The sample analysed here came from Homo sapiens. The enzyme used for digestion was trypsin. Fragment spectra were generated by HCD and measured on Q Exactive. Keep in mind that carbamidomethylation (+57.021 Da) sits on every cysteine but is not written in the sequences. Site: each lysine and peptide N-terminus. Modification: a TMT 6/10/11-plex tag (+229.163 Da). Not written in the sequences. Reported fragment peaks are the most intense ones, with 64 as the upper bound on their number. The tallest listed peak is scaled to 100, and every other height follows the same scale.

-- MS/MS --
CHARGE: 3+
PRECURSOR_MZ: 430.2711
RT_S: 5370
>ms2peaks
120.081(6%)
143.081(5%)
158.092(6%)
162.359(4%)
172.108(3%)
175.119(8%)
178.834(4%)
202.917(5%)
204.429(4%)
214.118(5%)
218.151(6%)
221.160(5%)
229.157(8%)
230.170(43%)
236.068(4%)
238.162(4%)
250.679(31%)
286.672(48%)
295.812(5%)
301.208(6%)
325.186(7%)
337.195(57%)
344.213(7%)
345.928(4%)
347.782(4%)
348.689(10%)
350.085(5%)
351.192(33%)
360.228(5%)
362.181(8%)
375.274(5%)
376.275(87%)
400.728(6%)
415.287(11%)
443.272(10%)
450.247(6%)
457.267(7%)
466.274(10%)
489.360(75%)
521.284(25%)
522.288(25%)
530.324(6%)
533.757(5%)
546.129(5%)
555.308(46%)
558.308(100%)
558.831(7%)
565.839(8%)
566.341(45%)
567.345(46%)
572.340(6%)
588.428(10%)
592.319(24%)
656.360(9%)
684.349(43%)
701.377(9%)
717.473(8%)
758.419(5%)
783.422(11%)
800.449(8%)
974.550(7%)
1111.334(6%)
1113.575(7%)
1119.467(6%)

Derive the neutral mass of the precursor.
From (m/z − 1.00728) × 3 we get 1287.791 Da.

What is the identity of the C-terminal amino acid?
K (lysine).

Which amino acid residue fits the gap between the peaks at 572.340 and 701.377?
It works out to 129.037, which fits glutamate (E) (residue mass 129.043).

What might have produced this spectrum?
ARDEVIK
P(correct): 99%

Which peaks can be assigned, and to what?
b2 2+ 229.157 | intact tag 230.170 | b3 2+ 286.672 | b1 301.208 | b4 2+ 351.192 | y1 376.275 | b5 2+ 400.728 | b6 2+ 457.267 | y2 489.360 | b3-NH3 555.308 | b3 572.340 | y3 588.428 | b4-NH3 684.349 | b4 701.377 | y4 717.473 | b5-NH3 783.422 | b5 800.449

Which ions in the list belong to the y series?
y1, y2, y3 and y4.